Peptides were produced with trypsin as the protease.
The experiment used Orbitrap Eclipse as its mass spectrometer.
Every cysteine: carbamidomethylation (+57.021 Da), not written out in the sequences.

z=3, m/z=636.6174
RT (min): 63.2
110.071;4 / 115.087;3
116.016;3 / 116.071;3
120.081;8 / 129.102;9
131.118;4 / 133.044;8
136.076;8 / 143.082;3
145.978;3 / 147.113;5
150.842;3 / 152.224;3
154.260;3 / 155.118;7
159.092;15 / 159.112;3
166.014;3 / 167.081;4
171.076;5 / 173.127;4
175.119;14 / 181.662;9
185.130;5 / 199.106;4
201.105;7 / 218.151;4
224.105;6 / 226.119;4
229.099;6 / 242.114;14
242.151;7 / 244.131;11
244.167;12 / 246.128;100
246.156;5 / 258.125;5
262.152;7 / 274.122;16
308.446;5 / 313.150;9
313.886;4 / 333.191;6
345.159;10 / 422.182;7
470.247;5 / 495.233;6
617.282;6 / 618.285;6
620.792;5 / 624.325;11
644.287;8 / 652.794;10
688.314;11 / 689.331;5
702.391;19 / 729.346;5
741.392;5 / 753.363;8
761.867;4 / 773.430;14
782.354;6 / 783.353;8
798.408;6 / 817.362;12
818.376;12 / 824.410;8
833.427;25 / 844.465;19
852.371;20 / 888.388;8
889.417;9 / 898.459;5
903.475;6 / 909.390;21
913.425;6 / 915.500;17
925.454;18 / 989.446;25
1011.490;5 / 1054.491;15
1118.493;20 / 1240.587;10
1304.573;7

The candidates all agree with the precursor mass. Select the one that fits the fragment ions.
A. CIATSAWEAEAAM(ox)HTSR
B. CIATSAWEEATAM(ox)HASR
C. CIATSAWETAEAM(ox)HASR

C = CIATSAWETAEAM(ox)HASR. In terms of matched b and y ions, the counts are 11 for A, 14 for B and 16 for C.

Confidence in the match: 99%
Interpreted peaks:
y1 175.119
y2 262.152
y3 333.191
y4 470.247
y5 617.282
y6 688.314
y7 817.362
y8 888.388
y9 989.446
y9^2 495.233
y10 1118.493
y11 1304.573
y11^2 652.794
y14^2 782.354
b2 274.122
b3 345.159
y6-64 624.325
y7-64 753.363
y9-64 925.454
y10-64 1054.491
y11-64^2 620.792
a1 133.044
a2 246.128
imm(H) 110.071
imm(W) 159.092
Looks chimeric with: SGVLAAAGTVNGVR/2 at m/z 636.36, with b3 244.131, y7 702.391, y8 773.430, y9 844.465, y10 915.500